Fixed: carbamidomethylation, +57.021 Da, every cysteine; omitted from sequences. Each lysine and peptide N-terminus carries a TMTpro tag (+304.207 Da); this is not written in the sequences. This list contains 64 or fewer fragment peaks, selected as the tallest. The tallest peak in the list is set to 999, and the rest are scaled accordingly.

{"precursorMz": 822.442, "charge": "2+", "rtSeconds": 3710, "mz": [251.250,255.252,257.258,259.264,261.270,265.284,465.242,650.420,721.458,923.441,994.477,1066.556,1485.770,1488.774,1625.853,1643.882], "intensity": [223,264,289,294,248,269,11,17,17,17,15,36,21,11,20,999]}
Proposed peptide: CLGCQAQAK
Confidence: good
Formula: C56[13C]14H120N16[15N]4O20S2; Calculated monoisotopic mass: 1642.8780 Da; Intensity explained: 40%; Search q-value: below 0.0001; Measured neutral mass: 1642.869 Da; Order taken from the database: G3-Q5, Q7-K9
Peak identities:
1643.882 → prec+
1066.556 → y7+
721.458 → y4+
923.441 → b5+
650.420 → y3+
994.477 → b6+
465.242 → b1+

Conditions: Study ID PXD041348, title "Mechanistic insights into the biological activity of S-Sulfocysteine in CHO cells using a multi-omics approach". The sample was sourced from Cricetulus griseus. Protease for the digest: trypsin. Mass spectrometer: timsTOF Pro.